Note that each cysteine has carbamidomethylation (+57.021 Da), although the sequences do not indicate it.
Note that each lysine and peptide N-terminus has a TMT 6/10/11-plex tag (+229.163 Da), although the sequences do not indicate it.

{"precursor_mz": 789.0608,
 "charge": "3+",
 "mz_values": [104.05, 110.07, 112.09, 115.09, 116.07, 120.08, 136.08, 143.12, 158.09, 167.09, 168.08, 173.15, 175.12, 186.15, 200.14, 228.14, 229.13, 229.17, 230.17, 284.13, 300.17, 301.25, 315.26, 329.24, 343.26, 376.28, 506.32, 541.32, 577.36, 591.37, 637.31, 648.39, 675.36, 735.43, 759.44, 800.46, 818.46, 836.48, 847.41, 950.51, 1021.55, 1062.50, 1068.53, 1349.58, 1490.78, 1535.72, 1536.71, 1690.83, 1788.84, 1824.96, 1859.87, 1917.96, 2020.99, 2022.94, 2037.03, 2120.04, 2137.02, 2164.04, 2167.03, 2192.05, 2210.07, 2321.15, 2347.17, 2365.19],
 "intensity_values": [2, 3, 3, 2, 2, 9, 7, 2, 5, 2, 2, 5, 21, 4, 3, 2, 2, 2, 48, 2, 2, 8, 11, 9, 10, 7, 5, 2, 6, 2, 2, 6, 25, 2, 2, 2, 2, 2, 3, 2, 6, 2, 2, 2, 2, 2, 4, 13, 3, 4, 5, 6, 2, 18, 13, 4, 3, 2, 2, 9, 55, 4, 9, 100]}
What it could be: unassigned
Neutral mass: 2364.161 Da

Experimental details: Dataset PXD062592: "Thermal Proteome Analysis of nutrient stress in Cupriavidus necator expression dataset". The biological source of the sample is Cupriavidus necator H16. Sample details: strain: H16; material: cells. Enzyme: trypsin. Note that the instrument was Q Exactive. Fragment m/z values are singly charged equivalents where a charge could be assigned, and as recorded otherwise.